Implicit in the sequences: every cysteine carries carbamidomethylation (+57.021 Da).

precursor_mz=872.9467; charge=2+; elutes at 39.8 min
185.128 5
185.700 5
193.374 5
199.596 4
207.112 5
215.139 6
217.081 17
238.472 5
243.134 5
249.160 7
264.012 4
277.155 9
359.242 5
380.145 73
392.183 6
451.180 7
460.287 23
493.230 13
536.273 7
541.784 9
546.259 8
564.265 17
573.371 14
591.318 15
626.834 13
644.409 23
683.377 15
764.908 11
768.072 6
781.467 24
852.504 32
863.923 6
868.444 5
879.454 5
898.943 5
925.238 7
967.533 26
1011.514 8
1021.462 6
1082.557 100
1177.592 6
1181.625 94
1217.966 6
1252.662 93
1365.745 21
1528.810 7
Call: TDYLAVDDAHAITLAR
Confidence: 99%
Elemental formula: C76H121N21O26 | Monoisotopic mass: 1743.8792 Da | Explained intensity: 87% | Bonds covered: 12 of 15 | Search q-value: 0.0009 | Taxon: Chaetomium thermophilum | Termini: one end was not made by the enzyme
Fragment ions:
185.128 5 internal-LA
185.700 5 ?
193.374 5 ?
199.596 4 ?
207.112 5 ?
215.139 6 internal-IT
217.081 17 b2
238.472 5 ?
243.134 5 ?
249.160 7 internal-YL-CO
264.012 4 ?
277.155 9 internal-YL
359.242 5 y3
380.145 73 b3
392.183 6 internal-DYL
451.180 7 ?
460.287 23 y4
493.230 13 b4
536.273 7 a5
541.784 9 y10++
546.259 8 b5-H2O
564.265 17 b5
573.371 14 y5
591.318 15 y11++
626.834 13 y12++
644.409 23 y6
683.377 15 y13++
764.908 11 y14++
768.072 6 ?
781.467 24 y7
852.504 32 y8
863.923 6 ?
868.444 5 ?
879.454 5 ?
898.943 5 ?
925.238 7 ?
967.533 26 y9
1011.514 8 ?
1021.462 6 ?
1082.557 100 y10
1177.592 6 ?
1181.625 94 y11
1217.966 6 ?
1252.662 93 y12
1365.745 21 y13
1528.810 7 y14

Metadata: The sample originates from Thermochaetoides thermophila. Recorded for this sample: material: purified mitochondrial complex I. Enzyme used for proteolysis: trypsin. Spectra were recorded on Orbitrap Fusion Lumos using HCD fragmentation.